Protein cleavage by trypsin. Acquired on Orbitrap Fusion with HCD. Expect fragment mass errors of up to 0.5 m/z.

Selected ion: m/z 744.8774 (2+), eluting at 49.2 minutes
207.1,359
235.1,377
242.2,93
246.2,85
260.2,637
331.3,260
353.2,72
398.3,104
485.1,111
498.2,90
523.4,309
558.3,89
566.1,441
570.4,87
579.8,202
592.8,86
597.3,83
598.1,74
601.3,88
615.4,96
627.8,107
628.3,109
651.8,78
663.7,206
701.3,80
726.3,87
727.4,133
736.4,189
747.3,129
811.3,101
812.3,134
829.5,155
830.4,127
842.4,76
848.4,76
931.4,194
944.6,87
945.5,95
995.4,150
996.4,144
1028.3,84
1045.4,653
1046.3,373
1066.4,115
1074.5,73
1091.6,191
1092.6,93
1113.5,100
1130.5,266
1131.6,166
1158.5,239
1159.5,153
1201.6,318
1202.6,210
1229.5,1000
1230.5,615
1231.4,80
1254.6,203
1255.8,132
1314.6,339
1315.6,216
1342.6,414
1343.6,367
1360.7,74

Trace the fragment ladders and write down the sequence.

The neutral mass calculated from the precursor m/z 744.8774 and charge 2+ is 1487.740 Da.

y series, C-terminal residue first, counted from water plus a proton (19.018):
y2 260.2: +241.2 = a gap (could be K/Q + L/I, in either order)
y3 331.3: +71.1 = A
y5 558.3: +227.0 = a gap (could be A + R, or K/Q + V, or L/I + N, in either order)
y7 829.5: +271.2 = a gap (could be D + R, in either order)
y8 944.6: +115.1 = D
y9 1091.6: +147.0 = F
y10 1254.6: +163.0 = Y
MH+ - last y ion: 234.1 = a gap, not read here

Stepping through the b ions from the N-terminus, beginning from a proton (1.007):
b ion 235.1: +234.1 = a gap, not read here
b ion 931.4: +696.3 = a gap, not read here
b ion 1045.4: +114.0 = N
b ion 1158.5: +113.1 = L/I
b ion 1229.5: +71.0 = A
b ion 1342.6: +113.1 = L/I
Last b ion to MH+ minus water: 128.1 = K/Q

That gives {234.1}YFD{271.2}NLAL(K/Q); these steps do not settle the rest. L = Leu or Ile.

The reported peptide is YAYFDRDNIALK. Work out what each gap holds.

The gap of 234.1 is YA, calculated 234.100.
The gap of 271.2 is RD, calculated 271.128.
Peptide mass: 1487.741 Da (calculated).

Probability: 99%
Identified fragments: 260.2 = y2, 331.3 = y3, 558.3 = y5, 829.5 = y7, 944.6 = y8, 1091.6 = y9, 1254.6 = y10, 627.8 = y10²⁺, 235.1 = b2, 931.4 = b7, 1045.4 = b8, 523.4 = b8²⁺, 1158.5 = b9, 579.8 = b9²⁺, 1229.5 = b10, 615.4 = b10²⁺, 1342.6 = b11, 242.2 = y2-H2O, 1074.5 = y9-NH3, 1028.3 = b8-NH3, 207.1 = a2, 1130.5 = a9, 1046.3 = b8+i, 1092.6 = y9+i, 1159.5 = b9+i, 1230.5 = b10+i, 1255.8 = y10+i, 1343.6 = b11+i